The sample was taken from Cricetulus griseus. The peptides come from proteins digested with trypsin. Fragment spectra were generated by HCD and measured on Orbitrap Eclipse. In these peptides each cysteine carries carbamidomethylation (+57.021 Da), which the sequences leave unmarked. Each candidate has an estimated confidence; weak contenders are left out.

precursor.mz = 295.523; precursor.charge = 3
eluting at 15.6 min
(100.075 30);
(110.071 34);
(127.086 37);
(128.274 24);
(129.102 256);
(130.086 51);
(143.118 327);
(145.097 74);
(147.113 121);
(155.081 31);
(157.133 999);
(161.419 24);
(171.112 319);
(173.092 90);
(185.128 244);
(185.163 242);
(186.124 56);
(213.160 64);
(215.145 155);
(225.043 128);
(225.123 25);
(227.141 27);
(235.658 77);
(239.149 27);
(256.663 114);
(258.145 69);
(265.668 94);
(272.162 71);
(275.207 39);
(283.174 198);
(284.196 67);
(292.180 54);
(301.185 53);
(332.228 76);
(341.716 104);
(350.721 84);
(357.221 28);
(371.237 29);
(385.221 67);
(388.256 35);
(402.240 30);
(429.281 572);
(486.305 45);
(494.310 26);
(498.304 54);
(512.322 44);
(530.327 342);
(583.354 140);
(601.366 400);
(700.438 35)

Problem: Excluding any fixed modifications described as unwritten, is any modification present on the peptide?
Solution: No, there is none to report.

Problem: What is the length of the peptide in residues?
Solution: 9 residues in total.

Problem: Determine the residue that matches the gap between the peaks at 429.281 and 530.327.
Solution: With a residue mass of 101.048, threonine (T) matches the gap of 101.046.

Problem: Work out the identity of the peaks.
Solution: 147.113 [y1], 275.207 [y2], 332.228 [y3], 429.281 [y4], 215.145 [y4 2+], 530.327 [y5], 265.668 [y5 2+], 601.366 [y6], 301.185 [y6 2+], 700.438 [y7], 350.721 [y7 2+], 185.128 [b2], 284.196 [b3], 129.102 [y1-H2O], 130.086 [y1-NH3], 512.322 [y5-H2O], 256.663 [y5-H2O 2+], 583.354 [y6-H2O], 292.180 [y6-H2O 2+], 341.716 [y7-H2O 2+], 157.133 [a2], 127.086 [internal-PG-CO], 143.118 [internal-VA-CO], 145.097 [internal-AT-CO], 155.081 [internal-PG], 171.112 [internal-VA], 173.092 [internal-AT], 185.163 [internal-LV-CO], 186.124 [internal-GK], 213.160 [internal-LV], 272.162 [internal-VAT], 283.174 [internal-PGK]

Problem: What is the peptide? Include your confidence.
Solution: ALVATPGKK (confidence 0.99)